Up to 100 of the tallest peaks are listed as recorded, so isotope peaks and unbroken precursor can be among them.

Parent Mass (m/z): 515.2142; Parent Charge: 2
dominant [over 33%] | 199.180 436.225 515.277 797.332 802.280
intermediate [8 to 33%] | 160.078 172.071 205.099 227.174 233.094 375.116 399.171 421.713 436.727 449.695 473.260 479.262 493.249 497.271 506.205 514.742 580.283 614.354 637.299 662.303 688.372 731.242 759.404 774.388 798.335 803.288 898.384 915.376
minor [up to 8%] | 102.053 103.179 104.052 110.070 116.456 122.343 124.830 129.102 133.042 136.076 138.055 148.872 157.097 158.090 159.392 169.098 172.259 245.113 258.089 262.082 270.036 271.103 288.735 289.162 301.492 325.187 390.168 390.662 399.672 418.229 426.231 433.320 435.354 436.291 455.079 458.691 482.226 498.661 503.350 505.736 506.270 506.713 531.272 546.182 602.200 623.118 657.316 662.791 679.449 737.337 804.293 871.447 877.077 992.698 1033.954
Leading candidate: MTC[Carbamidomethyl]GSGFGGR
Certainty: very strong
Also possible: n/a
Modified residues: carbamidomethylation on C3
Calculated mass: 1028.4168 Da
Bond coverage: 7 of 9
Marked peaks:
104.052,imm(M)
133.042,imm(C(cam))
158.090,y1-NH3+
205.099,a2+
233.094,b2+
289.162,y3+
375.116,b3-H2O+
390.168,y8-H2O++
390.662,y8-NH3++
399.171,y8++
399.672,y8++ isotope
436.225,y4+
449.695,y9++
493.249,y5+
506.205,precursor-H2O++
580.283,y6+
637.299,y7+
797.332,y8+
798.335,y8+ isotope
898.384,y9+

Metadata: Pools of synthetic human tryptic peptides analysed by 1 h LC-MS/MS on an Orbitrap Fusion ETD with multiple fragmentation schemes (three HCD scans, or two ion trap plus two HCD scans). The sample: run type: standard. Fragmentation used: HCD. Material: synthetic peptides.